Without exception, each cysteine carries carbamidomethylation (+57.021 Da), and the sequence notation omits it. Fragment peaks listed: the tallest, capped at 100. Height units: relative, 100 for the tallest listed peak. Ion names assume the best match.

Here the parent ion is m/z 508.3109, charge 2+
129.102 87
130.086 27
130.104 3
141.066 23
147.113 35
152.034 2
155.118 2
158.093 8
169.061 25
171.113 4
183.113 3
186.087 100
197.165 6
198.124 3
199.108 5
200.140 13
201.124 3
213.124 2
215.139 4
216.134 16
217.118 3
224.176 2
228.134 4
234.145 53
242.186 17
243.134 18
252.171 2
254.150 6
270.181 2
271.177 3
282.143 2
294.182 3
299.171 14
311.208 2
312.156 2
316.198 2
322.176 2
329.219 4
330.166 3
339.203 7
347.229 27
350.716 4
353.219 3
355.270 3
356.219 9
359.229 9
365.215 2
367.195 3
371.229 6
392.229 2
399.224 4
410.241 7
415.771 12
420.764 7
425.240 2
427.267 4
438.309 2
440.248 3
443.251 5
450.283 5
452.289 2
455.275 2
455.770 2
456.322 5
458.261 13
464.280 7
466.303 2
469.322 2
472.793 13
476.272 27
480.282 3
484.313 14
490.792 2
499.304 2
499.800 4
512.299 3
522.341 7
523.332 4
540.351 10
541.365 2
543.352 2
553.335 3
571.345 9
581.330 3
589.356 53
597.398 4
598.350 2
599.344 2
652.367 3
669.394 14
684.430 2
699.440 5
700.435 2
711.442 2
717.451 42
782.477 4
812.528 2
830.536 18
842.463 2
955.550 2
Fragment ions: y_1 147.113, y_2 234.145, y_3 347.229, y_4 476.272, y_5 589.356, y_6 717.451, y_6++ 359.229, y_7 830.536, y_7++ 415.771, y_8++ 472.793, b_2 186.087, b_3 299.171, b_4 427.267, b_5 540.351, b_6 669.394, b_7 782.477, y_1-H2O 129.102, y_1-NH3 130.086, y_2-H2O 216.134, y_2-NH3 217.118, y_3-H2O 329.219, y_4-H2O 458.261, y_5-H2O 571.345, y_6-H2O 699.440, y_6-NH3++ 350.716, y_7-H2O 812.528, y_8-NH3++ 464.280, b_2-NH3 169.061, b_3-NH3 282.143, b_4-NH3 410.241, b_5-H2O 522.341, b_6-NH3 652.367, a_2 158.093, a_3 271.177, parent-H2O++ 499.304, parent-NH3++ 499.800, int. LS-H2O 183.113, int. NL-CO 200.140, int. LS 201.124, int. IE-CO 215.139, int. NL 228.134, int. LK 242.186, int. IE 243.134, int. ELS-H2O 312.156, int. ELS 330.166, int. KIE-H2O 353.219, int. LKI 355.270, int. IEL 356.219, int. KIE 371.229, int. IELS 443.251, int. LKIE 484.313, y_1-H2O isotope 130.104
Proposed peptides:
  ANLKIELSK (almost certain, 99%)
Modifications: none
Chemical formula: C45H82N12O14
Monoisotopic mass: 1014.6073 Da
Precursor error: -0.1 ppm
Matched intensity: 83%
Bonds covered: 8 of 8
Measured neutral mass: 1014.607 Da
Order taken from the database: none

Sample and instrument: Recorded for this sample: run type: standard. Frag. method: HCD. These are synthetic peptides, not a digest.